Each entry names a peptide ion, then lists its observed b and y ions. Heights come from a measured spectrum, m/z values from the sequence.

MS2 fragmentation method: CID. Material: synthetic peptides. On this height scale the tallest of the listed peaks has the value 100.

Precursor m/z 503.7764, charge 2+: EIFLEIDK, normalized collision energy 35
147.113 4 y1
243.134 18 b2
262.140 57 y2
375.224 89 y3
382.713 100 y6²⁺
390.202 13 b3
439.255 1 y7²⁺
504.266 1 y4
617.350 72 y5
632.329 1 b5
745.413 1 b6
764.419 76 y6
860.440 1 b7
877.503 1 y7

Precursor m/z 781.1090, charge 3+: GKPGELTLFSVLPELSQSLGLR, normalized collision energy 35
288.203 2 y2
337.203 3 y6²⁺
340.198 9 b4
342.190 1 b7²⁺
345.224 4 y3
437.261 6 y8²⁺
458.309 7 y4
469.241 10 b5
472.266 4 b9²⁺
545.341 4 y5
550.309 100 y10²⁺
565.316 5 b11²⁺
582.325 7 b6
606.851 15 y11²⁺
621.858 28 b12²⁺
656.385 5 y12²⁺
670.385 1 b13²⁺
673.399 18 y6
699.901 7 y13²⁺
760.431 32 y7
773.435 5 y14²⁺
791.448 1 b15²⁺
796.456 9 b8
829.977 6 y15²⁺
834.964 13 b16²⁺
873.515 11 y8
880.501 3 y16²⁺
937.043 8 y17²⁺
943.525 8 b9
999.051 10 b19²⁺
1001.565 4 y18²⁺
1002.558 1 y9
1030.075 2 y19²⁺
1030.557 3 b10
1078.602 2 y20²⁺
1084.104 9 b21²⁺
1099.611 45 y10
1129.625 9 b11
1142.649 1 y21²⁺
1212.695 7 y11
1242.709 41 b12
1398.795 5 y13
1468.805 1 b14
1545.864 1 y14

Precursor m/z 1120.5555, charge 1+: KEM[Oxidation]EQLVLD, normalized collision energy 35
346.197 1 y3
405.180 3 b3
459.281 1 y4
534.223 4 b4
587.340 1 y5
662.281 4 b5
716.383 4 y6
775.365 18 b6
863.418 1 y7
874.434 68 b7
987.518 100 b8
992.461 1 y8

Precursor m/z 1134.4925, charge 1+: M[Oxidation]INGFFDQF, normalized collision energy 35
375.170 4 b3
409.172 3 y3
432.191 4 b4
556.240 13 y4
579.260 33 b5
703.309 9 y5
726.328 32 b6
760.330 29 y6
841.355 74 b7
874.373 67 y7
969.413 100 b8
987.457 6 y8

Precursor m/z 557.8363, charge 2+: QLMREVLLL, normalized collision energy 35
242.150 2 b2
245.186 17 y2
265.149 1 b4²⁺
329.671 1 b5²⁺
358.270 5 y3
371.745 1 y6²⁺
373.190 1 b3
379.205 3 b6²⁺
435.747 36 b7²⁺
437.265 3 y7²⁺
457.338 1 y4
492.289 100 b8²⁺
493.807 3 y8²⁺
529.292 3 b4
586.381 1 y5
658.334 1 b5
742.482 2 y6
757.403 11 b6
870.487 41 b7
873.523 4 y7
983.571 6 b8
986.607 1 y8

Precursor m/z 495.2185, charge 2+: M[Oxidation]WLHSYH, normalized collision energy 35
156.077 33 y1
272.119 3 y4²⁺
319.140 17 y2
328.661 5 y5²⁺
334.122 42 b2
336.152 1 b5²⁺
406.172 51 y3
417.684 3 b6²⁺
421.701 5 y6²⁺
447.206 58 b3
543.231 97 y4
584.265 27 b4
656.315 100 y5
671.297 9 b5
834.360 56 b6
842.394 11 y6

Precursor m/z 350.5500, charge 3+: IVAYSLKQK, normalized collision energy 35
147.113 1 y1
202.137 1 y3²⁺
213.160 10 b2
275.171 1 y2
284.197 1 b3
302.195 1 y5²⁺
383.727 2 y6²⁺
388.239 1 b7²⁺
403.266 1 y3
419.245 100 y7²⁺
447.260 1 b4
452.269 1 b8²⁺
468.779 22 y8²⁺
516.350 1 y4
534.292 1 b5
603.382 1 y5
647.376 1 b6
766.446 1 y6
837.483 1 y7

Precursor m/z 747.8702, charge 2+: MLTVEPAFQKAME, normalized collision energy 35
245.132 2 b2
279.101 6 y2
346.180 4 b3
350.138 1 y3
445.248 4 b4
461.229 4 y8²⁺
478.233 10 y4
525.750 1 y9²⁺
573.305 4 b10²⁺
574.291 21 b5
575.284 7 y10²⁺
606.292 7 y5
608.823 37 b11²⁺
625.808 9 y11²⁺
671.343 1 b6
674.344 39 b12²⁺
682.350 5 y12²⁺
742.380 1 b7
753.360 1 y6
824.397 2 y7
889.449 5 b8
921.450 100 y8
1017.507 6 b9
1050.492 25 y9
1145.602 4 b10
1149.561 7 y10
1216.639 21 b11
1250.609 8 y11
1347.680 3 b12
1363.693 1 y12